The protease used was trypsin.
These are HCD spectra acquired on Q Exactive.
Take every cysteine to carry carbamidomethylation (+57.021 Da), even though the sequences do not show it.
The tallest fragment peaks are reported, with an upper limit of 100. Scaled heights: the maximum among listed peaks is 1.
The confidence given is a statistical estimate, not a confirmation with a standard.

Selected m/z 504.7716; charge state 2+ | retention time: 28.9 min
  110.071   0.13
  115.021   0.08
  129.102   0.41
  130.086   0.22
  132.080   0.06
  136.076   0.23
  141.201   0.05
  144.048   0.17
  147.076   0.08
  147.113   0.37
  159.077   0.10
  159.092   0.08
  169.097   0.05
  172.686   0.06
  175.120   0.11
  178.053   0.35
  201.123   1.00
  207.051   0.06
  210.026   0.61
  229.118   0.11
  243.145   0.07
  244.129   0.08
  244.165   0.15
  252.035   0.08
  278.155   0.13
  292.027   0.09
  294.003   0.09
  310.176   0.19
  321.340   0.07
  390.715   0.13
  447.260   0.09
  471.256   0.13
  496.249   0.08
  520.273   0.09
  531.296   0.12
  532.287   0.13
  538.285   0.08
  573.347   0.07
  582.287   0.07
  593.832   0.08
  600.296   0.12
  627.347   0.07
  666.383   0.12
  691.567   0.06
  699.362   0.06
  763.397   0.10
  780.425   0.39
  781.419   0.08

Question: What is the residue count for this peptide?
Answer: A total of 8 residues.

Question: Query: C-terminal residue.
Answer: Residue: lysine (K).

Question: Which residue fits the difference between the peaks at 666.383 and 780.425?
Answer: gap=114.042; residue=asparagine (N); residue mass=114.043

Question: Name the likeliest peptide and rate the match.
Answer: DINKEVYK (0.90); DLNKEVYK (0.10)

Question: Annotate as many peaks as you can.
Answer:
147.113 → y1
310.176 → y2
538.285 → y4
666.383 → y5
780.425 → y6
390.715 → y6²⁺
447.260 → y7²⁺
229.118 → b2
471.256 → b4
600.296 → b5
699.362 → b6
129.102 → y1-H2O
130.086 → y1-NH3
520.273 → y4-H2O
763.397 → y6-NH3
582.287 → b5-H2O
201.123 → a2
243.145 → int. NK
136.076 → imm. Y